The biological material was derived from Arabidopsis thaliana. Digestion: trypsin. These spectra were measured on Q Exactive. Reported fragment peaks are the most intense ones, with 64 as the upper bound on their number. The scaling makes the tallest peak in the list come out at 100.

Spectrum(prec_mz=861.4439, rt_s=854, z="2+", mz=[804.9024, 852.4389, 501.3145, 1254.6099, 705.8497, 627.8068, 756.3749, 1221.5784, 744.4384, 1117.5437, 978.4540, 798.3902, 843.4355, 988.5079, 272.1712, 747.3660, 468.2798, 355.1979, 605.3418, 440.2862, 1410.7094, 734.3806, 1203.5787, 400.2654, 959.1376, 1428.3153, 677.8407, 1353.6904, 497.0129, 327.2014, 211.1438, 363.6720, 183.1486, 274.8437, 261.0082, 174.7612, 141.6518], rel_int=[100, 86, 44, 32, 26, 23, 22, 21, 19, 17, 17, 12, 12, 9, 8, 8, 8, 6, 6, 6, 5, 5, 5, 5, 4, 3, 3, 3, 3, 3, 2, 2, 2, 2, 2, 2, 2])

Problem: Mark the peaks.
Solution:
183.1486 a(2)
211.1438 b(2)
272.1712 y(2)
327.2014 int. TKP
355.1979 int. PTGV
400.2654 y(3)
440.2862 a(5)
468.2798 b(5)
501.3145 y(4)
605.3418 b(6)
627.8068 y(10)++
705.8497 y(12)++
734.3806 b(7)
744.4384 y(6)
747.3660 y(13)-H2O++
756.3749 y(13)++
804.9024 y(14)++
852.4389 parent-H2O++
978.4540 b(9)
988.5079 y(8)
1117.5437 y(9)
1203.5787 b(11)-H2O
1221.5784 b(11)
1254.6099 y(10)
1353.6904 y(11)
1410.7094 y(12)

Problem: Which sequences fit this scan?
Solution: IPTGVHEEDKDTKPR
How sure: 0.99

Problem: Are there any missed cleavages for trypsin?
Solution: The sequence shows 1: after K10.

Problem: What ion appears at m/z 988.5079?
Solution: That peak, m/z 988.5079, is y(8): the last 8 residues (EDKDTKPR), charge 1+.